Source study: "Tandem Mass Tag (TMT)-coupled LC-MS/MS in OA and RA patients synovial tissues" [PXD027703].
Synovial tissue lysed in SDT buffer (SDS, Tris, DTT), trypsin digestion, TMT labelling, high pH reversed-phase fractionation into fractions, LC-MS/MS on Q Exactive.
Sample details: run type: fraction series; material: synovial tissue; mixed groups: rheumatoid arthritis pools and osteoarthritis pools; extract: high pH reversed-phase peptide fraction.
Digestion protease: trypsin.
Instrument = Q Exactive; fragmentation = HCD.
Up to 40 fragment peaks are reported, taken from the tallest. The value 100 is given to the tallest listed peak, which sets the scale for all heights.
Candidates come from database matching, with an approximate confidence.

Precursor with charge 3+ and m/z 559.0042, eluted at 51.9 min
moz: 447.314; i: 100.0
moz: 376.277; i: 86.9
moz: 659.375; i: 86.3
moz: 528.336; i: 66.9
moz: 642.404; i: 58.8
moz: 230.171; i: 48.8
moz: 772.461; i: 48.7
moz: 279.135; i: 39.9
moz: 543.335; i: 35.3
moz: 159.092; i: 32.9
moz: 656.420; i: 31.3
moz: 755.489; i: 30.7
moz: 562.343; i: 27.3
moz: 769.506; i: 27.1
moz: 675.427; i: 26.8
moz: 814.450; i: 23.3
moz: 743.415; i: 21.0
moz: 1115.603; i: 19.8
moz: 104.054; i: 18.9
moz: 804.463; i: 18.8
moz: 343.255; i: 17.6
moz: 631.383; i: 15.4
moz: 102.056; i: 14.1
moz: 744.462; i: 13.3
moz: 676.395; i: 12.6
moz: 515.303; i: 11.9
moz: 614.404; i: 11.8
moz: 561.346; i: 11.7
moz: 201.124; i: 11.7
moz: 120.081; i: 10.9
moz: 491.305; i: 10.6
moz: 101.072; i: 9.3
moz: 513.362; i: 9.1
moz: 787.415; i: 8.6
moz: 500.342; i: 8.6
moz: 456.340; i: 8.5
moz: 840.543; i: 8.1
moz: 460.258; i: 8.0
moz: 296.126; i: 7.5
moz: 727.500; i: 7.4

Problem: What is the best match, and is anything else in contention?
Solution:
- [TMT6plex]-LGQMLVEDIAK[TMT6plex] - 0.99

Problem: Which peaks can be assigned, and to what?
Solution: 101.072: imm. Q, 102.056: imm. E, 104.054: imm. M, 230.171: cleaved tag, 343.255: b1, 376.277: y1, 447.314: y2, 500.342: a3, 528.336: b3, 631.383: a4, 659.375: b4, 675.427: y4, 744.462: a5, 772.461: b5, 804.463: y5, 1115.603: b8

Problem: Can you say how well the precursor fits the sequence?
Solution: Error +6.9 ppm vs. calculated m/z 559.0003.

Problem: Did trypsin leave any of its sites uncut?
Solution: No missed cleavages.

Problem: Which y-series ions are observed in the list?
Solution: y1, y2, y4 and y5.